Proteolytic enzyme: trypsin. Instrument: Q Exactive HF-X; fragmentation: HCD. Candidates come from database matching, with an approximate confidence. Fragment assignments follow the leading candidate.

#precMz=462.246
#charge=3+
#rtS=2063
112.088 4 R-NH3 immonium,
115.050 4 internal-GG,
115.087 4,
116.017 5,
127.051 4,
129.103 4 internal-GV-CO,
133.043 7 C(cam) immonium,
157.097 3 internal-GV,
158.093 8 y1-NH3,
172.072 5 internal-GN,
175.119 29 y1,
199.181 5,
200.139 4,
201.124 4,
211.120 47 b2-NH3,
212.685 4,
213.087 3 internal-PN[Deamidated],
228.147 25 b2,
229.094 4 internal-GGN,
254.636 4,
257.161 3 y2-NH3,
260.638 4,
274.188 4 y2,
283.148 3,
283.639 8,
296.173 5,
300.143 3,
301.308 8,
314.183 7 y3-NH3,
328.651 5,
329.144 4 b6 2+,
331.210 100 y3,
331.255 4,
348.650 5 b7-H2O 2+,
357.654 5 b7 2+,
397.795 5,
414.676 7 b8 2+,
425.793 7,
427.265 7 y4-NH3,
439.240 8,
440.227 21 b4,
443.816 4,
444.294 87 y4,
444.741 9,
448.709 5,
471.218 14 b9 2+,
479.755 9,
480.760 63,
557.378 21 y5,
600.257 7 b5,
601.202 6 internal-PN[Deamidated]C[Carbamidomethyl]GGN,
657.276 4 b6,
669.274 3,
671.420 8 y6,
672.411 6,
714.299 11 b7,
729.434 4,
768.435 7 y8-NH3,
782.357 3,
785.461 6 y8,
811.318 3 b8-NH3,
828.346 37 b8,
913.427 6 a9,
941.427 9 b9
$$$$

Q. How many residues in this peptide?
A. Its length is 13 residues.

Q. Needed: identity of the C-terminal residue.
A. R (arginine).

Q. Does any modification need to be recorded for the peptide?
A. Yes, namely deamidation on N4 and carbamidomethylation on C5.

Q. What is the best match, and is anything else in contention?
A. ARPN[Deamidated]C[Carbamidomethyl]GGNLLGVR
P(correct): 0.98
Next best: n/a

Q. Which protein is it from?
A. Aggrecan core protein (ACAN, P16112), residues 314 to 326.